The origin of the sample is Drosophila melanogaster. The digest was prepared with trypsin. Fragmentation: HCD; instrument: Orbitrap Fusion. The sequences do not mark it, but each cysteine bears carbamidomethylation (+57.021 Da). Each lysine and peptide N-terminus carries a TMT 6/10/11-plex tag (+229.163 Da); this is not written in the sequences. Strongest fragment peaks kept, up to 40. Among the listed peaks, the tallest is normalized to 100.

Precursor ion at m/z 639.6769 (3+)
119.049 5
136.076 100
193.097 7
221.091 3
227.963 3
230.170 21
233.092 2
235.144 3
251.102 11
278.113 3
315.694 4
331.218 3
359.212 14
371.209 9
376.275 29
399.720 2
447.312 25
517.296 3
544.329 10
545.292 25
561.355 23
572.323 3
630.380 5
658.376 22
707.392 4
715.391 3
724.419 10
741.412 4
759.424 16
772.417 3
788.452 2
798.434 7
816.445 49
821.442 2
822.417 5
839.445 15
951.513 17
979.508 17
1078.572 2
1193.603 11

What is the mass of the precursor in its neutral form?
Computed: 1916.009 Da. Method: (m/z − 1.00728) × 3.

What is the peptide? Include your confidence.
EWLTGYVDYNAK [high, 99%]

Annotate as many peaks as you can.
136.08 -> imm(Y), 193.10 -> internal-GY-CO, 221.09 -> internal-GY, 230.17 -> cleaved tag, 278.11 -> internal-YN, 331.22 -> a1, 359.21 -> b1, 376.28 -> y1, 447.31 -> y2, 517.30 -> a2, 544.33 -> y3-NH3, 545.29 -> b2, 561.36 -> y3, 630.38 -> a3, 658.38 -> b3, 707.39 -> y4-NH3, 724.42 -> y4, 741.41 -> b4-H2O, 759.42 -> b4, 788.45 -> a5, 798.43 -> b5-H2O, 816.45 -> b5, 821.44 -> y5-H2O, 822.42 -> y5-NH3, 839.45 -> y5, 951.51 -> a6, 979.51 -> b6, 1078.57 -> b7, 1193.60 -> b8